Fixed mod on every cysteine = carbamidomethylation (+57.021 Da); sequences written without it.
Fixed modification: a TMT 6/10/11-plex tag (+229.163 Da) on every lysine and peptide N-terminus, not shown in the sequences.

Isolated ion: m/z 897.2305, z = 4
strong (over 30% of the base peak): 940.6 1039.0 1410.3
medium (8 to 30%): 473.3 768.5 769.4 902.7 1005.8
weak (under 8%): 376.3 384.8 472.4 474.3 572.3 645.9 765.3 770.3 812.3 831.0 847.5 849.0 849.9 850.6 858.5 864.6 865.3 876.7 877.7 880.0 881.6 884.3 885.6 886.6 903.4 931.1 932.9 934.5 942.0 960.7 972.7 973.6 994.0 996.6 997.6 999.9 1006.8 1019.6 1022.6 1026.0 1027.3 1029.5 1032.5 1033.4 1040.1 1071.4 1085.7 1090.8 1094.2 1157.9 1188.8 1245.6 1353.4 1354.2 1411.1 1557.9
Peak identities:
y1 +K 376.3
y2 +P 473.3
y3 +V 572.3
y5 +PV 768.5
y6 +L 881.6
y7 +D 996.6
b21^2 1188.8
b24^2 +LTD 1353.4
b24^3 902.7
b25^3 +L 940.6
b27^3 +PV 1005.8
b28^3 +V 1039.0
y2 iso1 474.3
y5 iso1 769.4
Possible identities:
1. RN(+0.98)GAAGPHSPDPLLDEQAFGDLTDLPVVPK (prob. 0.60)
2. R(+0.98)NGAAGPHSPDPLLDEQAFGDLTDLPVVPK (prob. 0.10)
The site of the modification is ambiguous.
Precursor neutral mass: 3584.893 Da

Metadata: In terms of species, the sample is from Homo sapiens. Peptides were produced with trypsin as the protease. Fragmentation was carried out by CID, with Orbitrap Fusion as the instrument. Fragment masses are of low resolution, good to about 0.5 m/z.